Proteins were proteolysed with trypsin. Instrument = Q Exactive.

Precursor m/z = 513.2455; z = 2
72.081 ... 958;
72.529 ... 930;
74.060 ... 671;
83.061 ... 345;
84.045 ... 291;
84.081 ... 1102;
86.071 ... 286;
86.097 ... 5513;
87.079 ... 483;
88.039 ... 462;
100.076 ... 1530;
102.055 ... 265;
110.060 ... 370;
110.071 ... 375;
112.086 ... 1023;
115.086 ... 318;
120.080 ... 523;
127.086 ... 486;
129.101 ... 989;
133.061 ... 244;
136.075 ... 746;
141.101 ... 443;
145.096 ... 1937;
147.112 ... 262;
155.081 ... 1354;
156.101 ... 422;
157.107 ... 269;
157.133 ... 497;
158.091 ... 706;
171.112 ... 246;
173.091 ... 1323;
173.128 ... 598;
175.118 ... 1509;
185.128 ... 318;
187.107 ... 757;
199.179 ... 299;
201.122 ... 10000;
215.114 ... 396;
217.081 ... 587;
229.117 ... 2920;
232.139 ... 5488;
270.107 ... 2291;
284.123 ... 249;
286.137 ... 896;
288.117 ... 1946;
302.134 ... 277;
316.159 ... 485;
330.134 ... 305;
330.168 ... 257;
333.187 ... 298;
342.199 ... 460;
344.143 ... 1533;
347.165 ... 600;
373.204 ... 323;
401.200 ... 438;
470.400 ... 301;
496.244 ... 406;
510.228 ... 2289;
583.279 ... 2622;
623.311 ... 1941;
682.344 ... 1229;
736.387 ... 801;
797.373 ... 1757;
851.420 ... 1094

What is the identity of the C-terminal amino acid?
R, that is, arginine.

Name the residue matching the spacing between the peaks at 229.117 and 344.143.
The interval measures 115.026 and matches aspartate (D), residue mass 115.027.

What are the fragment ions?
- y1, 175.118
- y2, 232.139
- y3, 333.187
- y4, 496.244
- y5, 583.279
- y6, 682.344
- y7, 797.373
- b2, 229.117
- b3, 344.143
- y1-H2O, 157.107
- y1-NH3, 158.091
- y2-NH3, 215.114
- y3-NH3, 316.159
- a1, 88.039
- a2, 201.122
- int(VS), 187.107
- int(DVS-H2O), 284.123
- int(DVS), 302.134
- immonium V, 72.081
- immonium T, 74.060
- immonium L/I, 86.097
- immonium R-NH3, 112.086
- immonium Y, 136.075

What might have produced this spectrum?
1. DIDVSYTGR (confident)
Looks chimeric with: ATDLLYDGR [z=2] - b2 173.091, b3 288.117, y3 347.165, b4 401.200, y4 510.228, y5 623.311, y7 851.420